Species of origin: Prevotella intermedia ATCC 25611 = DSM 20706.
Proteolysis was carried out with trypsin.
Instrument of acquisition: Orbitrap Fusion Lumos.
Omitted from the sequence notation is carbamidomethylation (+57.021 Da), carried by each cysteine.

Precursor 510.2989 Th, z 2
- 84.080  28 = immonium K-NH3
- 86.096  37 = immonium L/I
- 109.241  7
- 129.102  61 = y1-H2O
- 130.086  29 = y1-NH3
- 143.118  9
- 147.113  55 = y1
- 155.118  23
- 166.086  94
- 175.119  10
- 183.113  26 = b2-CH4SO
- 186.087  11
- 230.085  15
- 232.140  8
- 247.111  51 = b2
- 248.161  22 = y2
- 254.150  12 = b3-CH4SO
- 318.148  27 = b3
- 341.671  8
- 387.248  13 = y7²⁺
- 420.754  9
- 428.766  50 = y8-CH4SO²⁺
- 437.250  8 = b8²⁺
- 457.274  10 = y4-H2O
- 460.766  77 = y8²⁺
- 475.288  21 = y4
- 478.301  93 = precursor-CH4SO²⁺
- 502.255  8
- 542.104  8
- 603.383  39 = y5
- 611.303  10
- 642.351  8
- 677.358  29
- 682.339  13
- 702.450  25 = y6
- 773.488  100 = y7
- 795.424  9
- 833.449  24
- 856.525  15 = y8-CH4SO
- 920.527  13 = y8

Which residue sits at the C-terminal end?
K (lysine).

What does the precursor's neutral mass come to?
In daltons, 1018.583, from (m/z − 1.00728) × 2.

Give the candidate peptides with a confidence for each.
VM[+15.9949]AVKNLTK
Assignment confidence: 0.99

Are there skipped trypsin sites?
1 skipped, after K5.

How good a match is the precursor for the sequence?
The calculated m/z comes out at 510.2995, for an error of -1.2 ppm.

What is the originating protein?
TPR domain protein (CUB97_02315, A0A0S3UIL2), residues 346 to 354 (shared; other genes: 10).